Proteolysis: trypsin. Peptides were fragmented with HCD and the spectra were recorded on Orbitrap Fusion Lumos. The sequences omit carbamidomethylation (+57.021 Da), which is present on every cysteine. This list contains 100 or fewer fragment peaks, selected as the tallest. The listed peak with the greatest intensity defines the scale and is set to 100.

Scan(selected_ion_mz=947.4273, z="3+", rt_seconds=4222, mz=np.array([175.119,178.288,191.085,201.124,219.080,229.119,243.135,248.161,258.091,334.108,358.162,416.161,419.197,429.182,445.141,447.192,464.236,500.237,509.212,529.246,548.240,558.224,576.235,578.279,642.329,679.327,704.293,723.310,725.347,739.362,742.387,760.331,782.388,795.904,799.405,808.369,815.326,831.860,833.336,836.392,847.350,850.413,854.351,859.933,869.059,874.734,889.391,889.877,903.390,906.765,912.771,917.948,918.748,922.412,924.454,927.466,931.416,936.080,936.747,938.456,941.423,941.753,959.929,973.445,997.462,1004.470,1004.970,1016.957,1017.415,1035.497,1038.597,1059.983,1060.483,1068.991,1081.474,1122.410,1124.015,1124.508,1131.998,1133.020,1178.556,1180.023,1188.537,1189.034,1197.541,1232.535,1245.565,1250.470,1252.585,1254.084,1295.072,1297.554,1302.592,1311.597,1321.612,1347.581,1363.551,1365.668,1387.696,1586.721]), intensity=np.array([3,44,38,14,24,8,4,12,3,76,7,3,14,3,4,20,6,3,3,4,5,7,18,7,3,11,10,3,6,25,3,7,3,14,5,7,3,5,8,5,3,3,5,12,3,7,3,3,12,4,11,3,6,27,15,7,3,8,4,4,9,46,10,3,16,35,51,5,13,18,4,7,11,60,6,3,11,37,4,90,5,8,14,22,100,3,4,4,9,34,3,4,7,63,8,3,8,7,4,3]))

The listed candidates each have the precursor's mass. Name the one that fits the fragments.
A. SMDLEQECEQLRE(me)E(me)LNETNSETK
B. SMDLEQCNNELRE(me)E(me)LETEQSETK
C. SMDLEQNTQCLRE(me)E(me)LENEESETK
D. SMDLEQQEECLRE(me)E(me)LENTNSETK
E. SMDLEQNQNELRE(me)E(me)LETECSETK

Final answer: A, SMDLEQECEQLRE(me)E(me)LNETNSETK.

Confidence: probable
Identified fragments: 191.085 = a2 | 201.124 = int. DL-CO | 219.080 = b2 | 229.119 = int. DL | 243.135 = int. LE | 248.161 = y2 | 334.108 = b3 | 358.162 = int. DLE | 419.197 = a4 | 429.182 = b4-H2O | 447.192 = b4 | 464.236 = y4 | 500.237 = int. LEQE | 548.240 = a5 | 558.224 = b5-H2O | 576.235 = b5 | 578.279 = y5 | 679.327 = y6 | 704.293 = b6 | 739.362 = y12++ | 760.331 = b12++ | 795.904 = y13++ | 808.369 = y7 | 815.326 = b7-H2O | 831.860 = b13++ | 833.336 = b7 | 836.392 = y20+++ | 859.933 = y14++ | 874.734 = y21+++ | 903.390 = b14++ | 922.412 = y8 | 924.454 = y15++ | 941.423 = p-H2O+++ | 941.753 = p-NH3+++ | 959.929 = b15++ | 1004.470 = y16++ | 1004.970 = y16++ M+1 | 1016.957 = b16++ | 1035.497 = y9 | 1059.983 = y17-H2O++ | 1060.483 = y17-NH3++ | 1068.991 = y17++ | 1081.474 = b17++ | 1122.410 = b9 | 1124.015 = y18-H2O++ | 1124.508 = y18-NH3++ | 1131.998 = b18++ | 1133.020 = y18++ | 1178.556 = y10 | 1180.023 = b19-H2O++ | 1188.537 = y19-H2O++ | 1189.034 = y19-H2O++ M+1 | 1197.541 = y19++ | 1232.535 = b20++ | 1245.565 = y20-NH3++ | 1250.470 = b10 | 1254.084 = y20++ | 1302.592 = y21-H2O++ | 1311.597 = y21++ | 1321.612 = y11 | 1347.581 = b22++ | 1363.551 = b11